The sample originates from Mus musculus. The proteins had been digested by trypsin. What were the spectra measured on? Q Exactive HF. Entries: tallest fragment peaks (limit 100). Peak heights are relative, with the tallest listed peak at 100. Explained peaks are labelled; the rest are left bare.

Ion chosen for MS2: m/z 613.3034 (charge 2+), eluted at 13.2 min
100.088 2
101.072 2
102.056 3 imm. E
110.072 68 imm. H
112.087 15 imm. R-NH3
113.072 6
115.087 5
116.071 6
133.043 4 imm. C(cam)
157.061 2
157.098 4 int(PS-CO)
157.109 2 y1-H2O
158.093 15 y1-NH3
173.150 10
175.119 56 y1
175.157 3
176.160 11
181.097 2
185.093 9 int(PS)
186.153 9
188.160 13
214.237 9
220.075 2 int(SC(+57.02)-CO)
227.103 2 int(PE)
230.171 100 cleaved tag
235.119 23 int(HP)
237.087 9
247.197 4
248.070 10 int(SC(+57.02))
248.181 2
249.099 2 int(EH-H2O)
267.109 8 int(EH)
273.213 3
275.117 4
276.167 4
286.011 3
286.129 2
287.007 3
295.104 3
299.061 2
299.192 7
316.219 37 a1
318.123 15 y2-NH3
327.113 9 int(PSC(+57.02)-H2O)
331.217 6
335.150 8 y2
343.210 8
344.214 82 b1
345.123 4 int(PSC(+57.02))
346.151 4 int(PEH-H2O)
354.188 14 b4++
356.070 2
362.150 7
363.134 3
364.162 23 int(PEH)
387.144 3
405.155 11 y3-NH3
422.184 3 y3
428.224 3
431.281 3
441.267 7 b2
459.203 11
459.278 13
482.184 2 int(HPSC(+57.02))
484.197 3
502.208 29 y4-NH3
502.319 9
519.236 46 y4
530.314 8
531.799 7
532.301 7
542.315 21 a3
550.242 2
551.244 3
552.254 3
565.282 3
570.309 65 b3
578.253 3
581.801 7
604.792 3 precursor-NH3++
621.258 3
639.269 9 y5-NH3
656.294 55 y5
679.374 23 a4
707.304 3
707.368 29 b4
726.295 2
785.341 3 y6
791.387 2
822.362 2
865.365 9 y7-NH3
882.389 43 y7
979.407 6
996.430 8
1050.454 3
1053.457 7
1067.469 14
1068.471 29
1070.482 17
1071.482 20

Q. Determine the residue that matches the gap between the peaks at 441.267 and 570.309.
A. Delta = 129.042; match: glutamate (E) (residue mass 129.043).

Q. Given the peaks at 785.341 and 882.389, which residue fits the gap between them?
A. That is a gap of 97.048, so it matches proline (P) (residue mass 97.053).

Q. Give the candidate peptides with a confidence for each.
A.
1. (+229.16)-NPEHPSC(+57.02)R | 99%

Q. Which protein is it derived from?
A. ADP-ribosyl cyclase/cyclic ADP-ribose hydrolase 1 (Cd38, P56528), residues 294 to 301.